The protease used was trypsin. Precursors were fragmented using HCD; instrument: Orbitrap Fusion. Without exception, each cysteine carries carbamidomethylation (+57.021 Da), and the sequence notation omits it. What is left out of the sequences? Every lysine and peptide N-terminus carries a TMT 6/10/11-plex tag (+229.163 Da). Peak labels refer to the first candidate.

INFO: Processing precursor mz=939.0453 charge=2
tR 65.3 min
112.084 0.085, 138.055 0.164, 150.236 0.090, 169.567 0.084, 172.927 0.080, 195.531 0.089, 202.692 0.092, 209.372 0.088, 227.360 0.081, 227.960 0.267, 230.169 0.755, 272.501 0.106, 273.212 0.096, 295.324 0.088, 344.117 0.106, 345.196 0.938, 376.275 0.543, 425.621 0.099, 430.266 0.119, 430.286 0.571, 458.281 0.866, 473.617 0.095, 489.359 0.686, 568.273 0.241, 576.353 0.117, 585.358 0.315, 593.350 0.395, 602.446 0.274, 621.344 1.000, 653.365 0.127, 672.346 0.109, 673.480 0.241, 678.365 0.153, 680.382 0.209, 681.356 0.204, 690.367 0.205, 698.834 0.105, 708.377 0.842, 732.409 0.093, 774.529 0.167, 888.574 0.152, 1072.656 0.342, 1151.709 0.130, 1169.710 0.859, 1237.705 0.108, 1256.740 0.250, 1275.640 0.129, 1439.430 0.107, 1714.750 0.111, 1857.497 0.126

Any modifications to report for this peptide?
No.

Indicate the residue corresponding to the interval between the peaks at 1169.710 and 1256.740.
That is a gap of 87.030, so it matches serine (S) (residue mass 87.032).

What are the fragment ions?
mz,ion
621.34,b3
345.20,b1
458.28,b2
1169.71,y9
708.38,b4
230.17,whole tag
489.36,y2
430.29,a2
376.28,y1
593.35,a3
1072.66,y8
585.36,y9++
602.45,y3
1256.74,y10
568.27,int. PPSNTA
673.48,y4
680.38,a4
690.37,b4-H2O
774.53,y5
888.57,y6
1275.64,b10
576.35,y9-H2O++

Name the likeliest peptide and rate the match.
DLYSPPSNTAILK
Est. probability: 0.99
Competing matches: none